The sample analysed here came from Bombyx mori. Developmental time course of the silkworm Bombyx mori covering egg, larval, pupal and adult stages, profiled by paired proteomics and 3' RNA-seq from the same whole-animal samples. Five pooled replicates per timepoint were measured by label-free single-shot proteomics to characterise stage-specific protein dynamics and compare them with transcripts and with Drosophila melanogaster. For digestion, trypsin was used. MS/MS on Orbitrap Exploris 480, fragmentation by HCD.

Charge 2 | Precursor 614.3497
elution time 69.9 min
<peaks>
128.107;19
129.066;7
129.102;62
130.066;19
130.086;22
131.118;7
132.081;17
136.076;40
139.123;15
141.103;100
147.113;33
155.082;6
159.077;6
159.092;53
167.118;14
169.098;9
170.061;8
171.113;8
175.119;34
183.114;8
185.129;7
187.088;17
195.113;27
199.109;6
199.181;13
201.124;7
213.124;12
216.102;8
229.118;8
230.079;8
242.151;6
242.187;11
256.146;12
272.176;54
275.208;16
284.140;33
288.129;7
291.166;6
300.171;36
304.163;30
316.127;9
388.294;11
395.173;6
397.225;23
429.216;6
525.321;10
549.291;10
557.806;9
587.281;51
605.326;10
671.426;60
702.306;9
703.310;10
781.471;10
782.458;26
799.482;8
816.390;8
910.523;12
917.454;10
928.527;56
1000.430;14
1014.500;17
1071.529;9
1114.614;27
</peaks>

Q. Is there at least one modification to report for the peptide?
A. Negative.

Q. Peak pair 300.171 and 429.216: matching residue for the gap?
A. gap=129.045; residue=glutamate (E); residue mass=129.043

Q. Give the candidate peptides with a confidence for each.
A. {"IWEQPWLKK": "firm"}

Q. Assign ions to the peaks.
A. 147.11 -> y1; 275.21 -> y2; 388.29 -> y3; 671.43 -> y5; 799.48 -> y6; 928.53 -> y7; 1114.61 -> y8; 557.81 -> y8^2; 300.17 -> b2; 429.22 -> b3; 129.10 -> y1-H2O; 130.09 -> y1-NH3; 782.46 -> y6-NH3; 910.52 -> y7-H2O; 549.29 -> y8-NH3^2; 272.18 -> a2; 397.23 -> internal PWL; 525.32 -> internal PWLK; 159.09 -> immonium W